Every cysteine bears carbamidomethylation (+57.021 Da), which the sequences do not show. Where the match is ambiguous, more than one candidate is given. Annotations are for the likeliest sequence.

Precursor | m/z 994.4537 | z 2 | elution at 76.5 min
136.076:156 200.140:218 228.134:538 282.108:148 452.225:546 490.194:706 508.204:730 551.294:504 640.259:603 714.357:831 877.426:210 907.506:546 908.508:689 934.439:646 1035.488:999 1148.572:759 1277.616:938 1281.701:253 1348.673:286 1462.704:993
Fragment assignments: 136.076 [imm. Y], 452.225 [y3], 508.204 [b5-H2O], 551.294 [y4], 640.259 [b7], 714.357 [y5], 877.426 [y6], 934.439 [y7], 1035.488 [y8], 1148.572 [y9], 1277.616 [y10], 1462.704 [y13]
Interpretation: [Gln->pyro-Glu]-QPDTTGGAEITGYYVNYR
Chance of being right: 99%
Modified residues: cyclisation to pyroglutamate on the N-terminus; Mass error: -1.6 ppm; Matched intensity: 70%; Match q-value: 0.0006; From protein: Myomesin-1 (Myom1, Q62234); Location: 938-955; Precursor neutral mass: 1986.893 Da

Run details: Taxonomy: Mus musculus. Conditions of this sample: material: soleus muscle fiber sarcoplasm, laser-microdissected; extract: tryptic digest. Digested with trypsin. Acquisition was done on Q Exactive.